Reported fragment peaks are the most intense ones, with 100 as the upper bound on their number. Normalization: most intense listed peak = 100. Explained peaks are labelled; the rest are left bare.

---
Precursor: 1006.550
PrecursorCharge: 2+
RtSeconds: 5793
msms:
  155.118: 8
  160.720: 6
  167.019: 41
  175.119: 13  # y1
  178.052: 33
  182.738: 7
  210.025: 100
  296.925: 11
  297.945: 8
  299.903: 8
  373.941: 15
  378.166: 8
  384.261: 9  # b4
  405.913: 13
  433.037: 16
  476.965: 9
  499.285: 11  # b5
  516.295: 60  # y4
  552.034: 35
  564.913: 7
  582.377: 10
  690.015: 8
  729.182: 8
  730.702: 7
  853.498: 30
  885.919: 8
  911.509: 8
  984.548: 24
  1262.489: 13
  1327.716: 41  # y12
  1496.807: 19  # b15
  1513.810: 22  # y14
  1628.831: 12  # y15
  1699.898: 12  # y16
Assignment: KLAADSVGGQQVQTIPMIR
Match confidence: 0.90
Matched intensity: 31%
Backbone bonds with an ion: 6 of 18
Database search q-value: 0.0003
Stretches of unproven order: K1-A3, S6-V7, G8-I15, P16-I18

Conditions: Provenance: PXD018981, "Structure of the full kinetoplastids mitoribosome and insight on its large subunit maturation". The study covers Leishmania tarentolae and Trypanosoma cruzi cruzi. Protease for the digest: trypsin. The measurements were made on Q Exactive.